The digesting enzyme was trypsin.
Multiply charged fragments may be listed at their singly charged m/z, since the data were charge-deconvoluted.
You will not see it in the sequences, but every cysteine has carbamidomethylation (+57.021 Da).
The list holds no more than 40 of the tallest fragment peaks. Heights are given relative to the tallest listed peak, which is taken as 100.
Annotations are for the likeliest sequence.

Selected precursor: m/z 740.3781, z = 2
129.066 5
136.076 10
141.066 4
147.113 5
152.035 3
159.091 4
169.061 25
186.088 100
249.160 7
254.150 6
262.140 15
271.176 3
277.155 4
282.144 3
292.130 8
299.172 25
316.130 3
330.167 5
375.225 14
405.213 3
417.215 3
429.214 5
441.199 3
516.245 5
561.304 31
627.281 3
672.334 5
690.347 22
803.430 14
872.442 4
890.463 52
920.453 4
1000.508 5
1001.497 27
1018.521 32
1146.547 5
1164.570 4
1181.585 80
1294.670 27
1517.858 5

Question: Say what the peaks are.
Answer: 147.113 -> y1, 262.140 -> y2, 375.225 -> y3, 561.304 -> y4, 690.347 -> y5, 803.430 -> y6, 890.463 -> y7, 1018.521 -> y8, 1181.585 -> y9, 1294.670 -> y10, 186.088 -> b2, 299.172 -> b3, 672.334 -> y5-H2O, 1000.508 -> y8-H2O, 1001.497 -> y8-NH3, 1164.570 -> y9-NH3, 169.061 -> b2-NH3, 282.144 -> b3-NH3, 271.176 -> a3, 249.160 -> IY-CO internal, 277.155 -> IY internal, 292.130 -> YQ internal, 316.130 -> EW internal, 330.167 -> SIE internal, 405.213 -> QIY internal, 429.214 -> IEW internal, 516.245 -> SIEW internal, 136.076 -> immonium Y, 159.091 -> immonium W

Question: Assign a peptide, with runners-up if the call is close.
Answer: GQIYQSIEWLDK
Estimated confidence: 99%
Alternative assignments: n/a